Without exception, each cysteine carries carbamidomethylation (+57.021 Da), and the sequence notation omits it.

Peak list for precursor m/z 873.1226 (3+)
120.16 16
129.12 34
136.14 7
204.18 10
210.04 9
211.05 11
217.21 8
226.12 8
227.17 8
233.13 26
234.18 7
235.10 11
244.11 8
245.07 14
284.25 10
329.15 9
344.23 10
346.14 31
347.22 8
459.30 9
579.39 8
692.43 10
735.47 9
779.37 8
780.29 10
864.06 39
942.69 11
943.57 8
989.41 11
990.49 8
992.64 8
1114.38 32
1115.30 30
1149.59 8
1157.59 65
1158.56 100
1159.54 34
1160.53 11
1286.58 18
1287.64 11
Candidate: FNKPFVFLMIEQ[+0.9840]NTKSPLFMGK, probability 0.35 / FNKPFVFLMIEQN[+0.9840]TKSPLFMGK, probability 0.30 / something unlisted, probability 0.35
The doubt is over which residue is modified.
Neutral mass: 2616.346 Da
Peak annotations (best match): immonium F (120.16), y1-H2O (129.12), y2 (204.18), b2-NH3 (245.07), a4 (459.30), y6 (692.43), y7 (779.37), y17²⁺ (992.64), y19²⁺ (1114.38)

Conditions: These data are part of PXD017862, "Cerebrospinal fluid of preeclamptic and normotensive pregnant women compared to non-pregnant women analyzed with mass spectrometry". The sample under study is from Homo sapiens. Recorded for this sample: material: cerebrospinal fluid. enzyme=trypsin. Note that the data were acquired on Orbitrap Fusion Lumos with HCD fragmentation. Fragments were measured at unit resolution, so match them within 0.5 m/z.